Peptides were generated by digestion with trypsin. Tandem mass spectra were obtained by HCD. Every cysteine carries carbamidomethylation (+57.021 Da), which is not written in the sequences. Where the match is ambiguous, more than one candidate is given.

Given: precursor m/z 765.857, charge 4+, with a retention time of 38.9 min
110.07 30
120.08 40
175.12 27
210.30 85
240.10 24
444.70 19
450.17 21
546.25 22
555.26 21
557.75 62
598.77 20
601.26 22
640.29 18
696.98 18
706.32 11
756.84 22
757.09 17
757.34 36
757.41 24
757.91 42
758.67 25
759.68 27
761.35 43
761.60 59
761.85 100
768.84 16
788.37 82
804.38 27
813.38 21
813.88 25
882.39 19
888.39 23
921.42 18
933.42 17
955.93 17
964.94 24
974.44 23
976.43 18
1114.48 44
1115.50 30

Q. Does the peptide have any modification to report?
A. The answer is no.

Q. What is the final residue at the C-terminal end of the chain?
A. The residue is arginine (R).

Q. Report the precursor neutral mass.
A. 3059.399 Da, from (m/z − 1.00728) × 4.

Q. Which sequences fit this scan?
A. ERANSMVPSHSTGGLTFSSPETSHICDR
Estimated confidence: 0.99
Lower-ranked matches: -

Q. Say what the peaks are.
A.
* 175.12 = y1 +R
* 450.17 = y3 +CD
* 888.39 = y7
* 444.70 = y7++
* 1114.48 = y9 +PE
* 557.75 = y9++
* 601.26 = y10++ +S
* 768.84 = y13++ +TFS
* 882.39 = y16++ +GGL
* 976.43 = y18++ +ST
* 696.98 = y19+++ +H
* 788.37 = b7
* 555.26 = b10++ +PSH
* 598.77 = b11++ +S
* 706.32 = b14++ +TGG
* 813.38 = b16++ +LT
* 758.67 = b22+++
* 546.25 = b10-H2O++
* 640.29 = b12-H2O++
* 804.38 = b16-H2O++
* 921.42 = b18-H2O++
* 964.94 = b19-H2O++
* 761.35 = parent-H2O++++
* 761.60 = parent-NH3++++
* 110.07 = H immonium
* 120.08 = F immonium
* 761.85 = parent-NH3++++ isotope
* 813.88 = b16++ isotope

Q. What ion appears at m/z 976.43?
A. m/z 976.43 is assigned as y18++, that is, the last 18 residues (STGGLTFSSPETSHICDR), charge 2+.

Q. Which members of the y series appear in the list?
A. y1, y3, y7, y9, y10, y13, y16, y18 and y19.

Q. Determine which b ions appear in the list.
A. b7, b10, b11, b14, b16 and b22.

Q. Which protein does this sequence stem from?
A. ERI1 exoribonuclease 2 (ERI2, A8K979), residues 646 to 673.